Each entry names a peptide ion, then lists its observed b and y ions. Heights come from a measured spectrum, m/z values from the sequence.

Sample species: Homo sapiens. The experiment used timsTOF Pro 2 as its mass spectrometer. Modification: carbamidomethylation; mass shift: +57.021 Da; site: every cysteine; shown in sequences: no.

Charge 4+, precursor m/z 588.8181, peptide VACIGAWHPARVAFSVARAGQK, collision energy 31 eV
331.143 31 b3
332.193 8 y3
444.228 7 b4
448.216 10 b8^2+
482.272 9 y9^2+
501.249 6 b5
559.331 1 y5
610.311 21 b11^2+
630.368 8 y6
645.375 8 y12^2+
680.894 12 y13^2+
729.420 100 y14^2+
729.437 65 y7
758.365 8 b7
797.950 23 y15^2+
812.414 7 b15^2+
816.469 23 y8
890.990 30 y16^2+
895.424 3 b8
926.508 8 y17^2+
955.019 57 y18^2+
963.537 10 y9
1011.561 12 y19^2+
1034.574 9 y10
1091.576 11 y20^2+
1133.643 3 y11
1219.615 1 b11
1457.834 7 y14

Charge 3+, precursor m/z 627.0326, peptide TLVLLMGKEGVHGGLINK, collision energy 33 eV
215.139 11 b2
261.156 18 y2
314.207 32 b3
369.716 45 y7^2+
374.240 31 y3
427.292 30 b4
447.761 25 y9^2+
540.376 50 b5
544.345 36 y5
576.330 37 y11^2+
601.367 25 y6
604.841 48 y12^2+
668.376 31 b13^2+
670.361 38 y13^2+
671.416 13 b6
726.903 49 y14^2+
728.438 9 b7
738.426 22 y7
783.445 100 y15^2+
832.979 27 y16^2+
866.993 20 b17^2+
894.516 19 y9
985.575 17 b9
1023.558 19 y10
1042.597 22 b10
1141.665 11 b11
1151.653 15 y11
1208.675 9 y12

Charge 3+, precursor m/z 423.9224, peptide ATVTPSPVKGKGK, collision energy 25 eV
332.229 12 y3
357.237 80 y7^2+
373.208 52 b4
389.251 36 y4
400.753 54 y8^2+
449.279 58 y9^2+
499.803 100 y10^2+
517.346 49 y5
549.338 53 y11^2+
616.414 19 y6
713.467 30 y7
800.499 54 y8
897.552 75 y9
998.599 41 y10

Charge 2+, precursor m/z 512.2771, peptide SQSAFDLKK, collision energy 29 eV
216.098 42 b2
275.208 24 y2
303.130 26 b3
388.292 12 y3
503.319 24 y4
636.262 27 b6
650.387 32 y5
721.424 8 y6
749.346 14 b7
808.456 100 y7
936.515 13 y8

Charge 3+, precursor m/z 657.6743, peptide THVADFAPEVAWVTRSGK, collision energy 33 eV
239.114 22 b2
291.166 21 y3
336.161 16 b6^2+
338.182 100 b3
409.219 32 b4
417.235 35 y7^2+
420.206 21 b8^2+
447.267 17 y4
452.754 21 y8^2+
484.727 38 b9^2+
502.288 33 y9^2+
524.246 25 b5
534.261 43 b10^2+
548.315 78 y5
566.809 30 y10^2+
569.780 12 b11^2+
615.336 96 y11^2+
647.383 60 y6
650.854 18 y12^2+
662.820 25 b12^2+
671.315 19 b6
724.388 30 y13^2+
742.352 85 b7
781.902 27 y14^2+
817.420 24 y15^2+
833.463 74 y7
839.405 11 b8
840.928 23 b15^2+
866.954 73 y16^2+
904.500 44 y8
912.955 14 b17^2+
968.447 59 b9
1003.568 39 y9
1067.516 25 b10
1132.611 11 y10
1138.553 12 b11
1229.664 35 y11
1300.701 10 y12
1324.632 10 b12
1447.769 13 y13

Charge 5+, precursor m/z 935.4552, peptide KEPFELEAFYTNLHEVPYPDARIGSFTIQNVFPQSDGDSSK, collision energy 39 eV
316.158 30 b5^2+
321.177 37 y3
460.701 23 y9^2+
493.225 57 y5
534.236 100 y10^2+
608.252 45 y6
640.791 46 y12^2+
695.284 31 y7
704.821 56 y13^2+
823.343 19 y8
873.435 31 b7
920.396 88 y9
957.447 48 y18^2+
974.478 74 b16^2+
1067.464 53 y10
1091.541 55 b9
1104.536 40 b18^2+
1127.559 54 y21^2+
1166.532 26 y11
1233.598 36 y23^2+
1280.575 37 y12
1697.343 4 b29^2+

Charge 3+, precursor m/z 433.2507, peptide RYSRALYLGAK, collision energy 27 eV
275.171 33 y3
320.172 29 b2
455.748 73 b7^2+
512.290 100 b8^2+
540.801 59 b9^2+
576.320 55 b10^2+

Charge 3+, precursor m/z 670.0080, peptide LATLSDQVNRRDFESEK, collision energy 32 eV
276.155 71 y2
601.319 8 b6
639.298 38 y5
685.363 67 b12^2+
704.352 49 y11^2+
805.382 68 y13^2+
823.418 57 b14^2+
861.924 78 y14^2+
912.448 84 y15^2+
931.456 64 b16^2+
947.966 100 y16^2+

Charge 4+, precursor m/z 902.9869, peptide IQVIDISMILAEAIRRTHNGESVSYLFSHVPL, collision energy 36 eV
242.150 52 b2
328.223 36 y3
341.218 100 b3
454.302 51 b4
552.314 39 y5
569.329 38 b5
682.413 69 b6
699.382 23 y6
769.445 46 b7

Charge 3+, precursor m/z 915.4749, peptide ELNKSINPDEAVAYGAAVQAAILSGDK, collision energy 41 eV
606.299 71 b11^2+
655.833 89 b12^2+
685.388 91 b6
703.398 6 y7
767.417 90 y16^2+
774.436 27 y8
799.431 71 b7
801.394 31 b15^2+
836.912 91 b16^2+
902.494 47 y9
1001.563 84 y10
1011.511 28 b9
1072.600 7 y11
1143.637 64 y12
1200.658 36 y13
1211.590 100 b11
1310.659 29 b12
1363.722 86 y14

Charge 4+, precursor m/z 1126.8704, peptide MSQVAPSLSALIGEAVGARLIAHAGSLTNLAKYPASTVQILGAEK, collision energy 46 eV
347.138 51 b3
446.207 52 b4
517.244 100 b5
630.382 15 y6
701.329 53 b7
1068.596 76 b22^2+
1085.566 31 b11
1213.679 41 y12
1575.874 30 y15

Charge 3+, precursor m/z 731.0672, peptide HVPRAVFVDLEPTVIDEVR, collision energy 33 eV
237.135 14 b2
274.187 4 y2
281.166 13 b5^2+
404.235 14 b7^2+
453.769 10 b8^2+
464.759 21 y8^2+
511.283 28 b9^2+
518.257 14 y4
529.280 13 y9^2+
567.825 22 b10^2+
631.341 12 y5
632.346 64 b11^2+
643.335 7 y11^2+
660.394 7 b6
680.872 11 b12^2+
692.870 11 y12^2+
730.409 19 y6
731.396 100 b13^2+
780.930 14 b14^2+
807.462 6 b7
831.457 5 y7
837.472 10 b15^2+
894.986 9 b16^2+
906.531 9 b8
928.510 42 y8
929.507 32 y16^2+
959.507 7 b17^2+
978.033 27 y17^2+
1021.558 6 b9
1027.568 11 y18^2+
1057.552 11 y9
1134.642 9 b10
1170.636 5 y10
1263.684 14 b11
1285.663 8 y11

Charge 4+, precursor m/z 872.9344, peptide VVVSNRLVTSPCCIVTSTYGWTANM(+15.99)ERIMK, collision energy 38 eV
328.198 55 b6^2+
385.245 48 b4
391.237 9 y3
484.798 53 b9^2+
528.314 44 b10^2+
555.276 32 y9^2+
576.840 45 b11^2+
656.856 34 b12^2+
768.473 17 b7
808.882 72 y13^2+
852.398 35 y14^2+
867.541 14 b8
902.921 52 y15^2+
937.459 61 y7
952.456 100 y16^2+
968.589 30 b9
1008.998 38 y17^2+
1055.621 57 b10
1089.013 20 y18^2+
1097.553 42 b20^2+
1169.028 32 y19^2+
1217.555 36 y20^2+
1311.595 34 y22^2+